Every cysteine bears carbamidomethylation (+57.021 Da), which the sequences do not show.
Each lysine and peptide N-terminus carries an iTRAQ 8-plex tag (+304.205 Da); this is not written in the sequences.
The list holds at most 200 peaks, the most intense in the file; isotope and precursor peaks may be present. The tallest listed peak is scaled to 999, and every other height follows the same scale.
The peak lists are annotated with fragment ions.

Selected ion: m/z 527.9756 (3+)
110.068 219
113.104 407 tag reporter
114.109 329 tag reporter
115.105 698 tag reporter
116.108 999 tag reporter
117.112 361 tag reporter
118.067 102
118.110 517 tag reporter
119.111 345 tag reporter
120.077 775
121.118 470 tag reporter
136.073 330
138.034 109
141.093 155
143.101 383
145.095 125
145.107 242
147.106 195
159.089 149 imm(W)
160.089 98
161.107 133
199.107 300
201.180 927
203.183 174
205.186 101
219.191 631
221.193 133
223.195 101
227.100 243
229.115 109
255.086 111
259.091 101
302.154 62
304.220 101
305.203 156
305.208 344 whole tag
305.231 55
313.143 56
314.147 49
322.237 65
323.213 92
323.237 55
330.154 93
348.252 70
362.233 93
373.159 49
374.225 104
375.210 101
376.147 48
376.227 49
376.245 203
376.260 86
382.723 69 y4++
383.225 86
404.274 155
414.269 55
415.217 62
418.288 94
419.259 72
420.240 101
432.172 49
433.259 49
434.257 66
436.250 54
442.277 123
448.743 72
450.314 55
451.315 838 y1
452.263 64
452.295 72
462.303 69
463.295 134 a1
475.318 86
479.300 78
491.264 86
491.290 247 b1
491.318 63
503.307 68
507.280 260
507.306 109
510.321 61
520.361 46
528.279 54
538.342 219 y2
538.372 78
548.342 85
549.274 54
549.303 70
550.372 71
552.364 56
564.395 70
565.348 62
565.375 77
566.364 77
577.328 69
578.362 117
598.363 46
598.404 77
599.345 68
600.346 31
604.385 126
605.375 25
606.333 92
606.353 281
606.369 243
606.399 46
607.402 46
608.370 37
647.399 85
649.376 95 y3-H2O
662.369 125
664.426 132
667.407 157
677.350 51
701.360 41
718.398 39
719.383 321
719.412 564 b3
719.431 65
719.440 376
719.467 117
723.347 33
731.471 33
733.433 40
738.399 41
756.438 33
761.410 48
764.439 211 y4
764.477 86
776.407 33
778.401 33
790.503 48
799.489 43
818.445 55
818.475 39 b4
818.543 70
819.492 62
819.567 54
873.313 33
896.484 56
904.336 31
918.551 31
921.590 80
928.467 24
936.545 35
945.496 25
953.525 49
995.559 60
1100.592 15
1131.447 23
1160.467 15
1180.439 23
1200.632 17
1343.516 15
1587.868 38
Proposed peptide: WLDVPESK (98%)
Mods: only the fixed ones
Calculated mass: 1580.9024 Da
Explained intensity: 33%
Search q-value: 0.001
Residues the ladder does not order: L2-D3, P5-E6

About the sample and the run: Species sampled: Arachis hypogaea. Conditions of this sample: run type: fraction series; material: shell; extract: high-pH reversed-phase peptide fraction; itraq channels: mixed treatment conditions. Digestion enzyme: trypsin. The peptides were measured on TripleTOF 5600.